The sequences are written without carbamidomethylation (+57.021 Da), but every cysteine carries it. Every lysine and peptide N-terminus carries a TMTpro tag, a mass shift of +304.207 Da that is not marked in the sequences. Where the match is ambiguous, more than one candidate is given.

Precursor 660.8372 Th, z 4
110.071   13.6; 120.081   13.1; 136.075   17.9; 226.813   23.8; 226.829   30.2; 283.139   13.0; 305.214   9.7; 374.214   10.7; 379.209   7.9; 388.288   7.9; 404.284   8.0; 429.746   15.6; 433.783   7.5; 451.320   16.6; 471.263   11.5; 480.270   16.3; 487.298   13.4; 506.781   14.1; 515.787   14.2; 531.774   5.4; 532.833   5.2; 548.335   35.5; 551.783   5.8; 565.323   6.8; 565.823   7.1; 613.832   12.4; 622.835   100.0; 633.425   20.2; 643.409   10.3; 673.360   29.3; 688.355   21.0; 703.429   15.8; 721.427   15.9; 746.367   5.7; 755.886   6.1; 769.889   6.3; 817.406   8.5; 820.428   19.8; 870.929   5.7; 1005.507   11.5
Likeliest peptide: ATMIHTAVDM[Oxidation]FPGQFGEIGAAR [about even]; else ATMLHTAVDMYPGQFGEIGAAR [less likely]
Peaks accounted for, taking the likeliest candidate: 622.84 (b9^2), 673.36 (y7), 820.43 (y8), 480.27 (b6^2), 721.43 (b4), 429.75 (b5^2), 515.79 (b7^2), 506.78 (b7-H2O^2), 110.07 (immonium H), 487.30 (y5), 120.08 (immonium F), 283.14 (int PGQ), 613.83 (b9-H2O^2), 471.26 (b6-H2O^2), 1005.51 (y10), 374.21 (y4), 305.21 (whole tag), 565.82 (b8^2 M+1), 565.32 (b8^2), 769.89 (b11^2), 551.78 (y11^2)

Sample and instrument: Proteolytic enzyme: trypsin. Instrument = Orbitrap Fusion Lumos.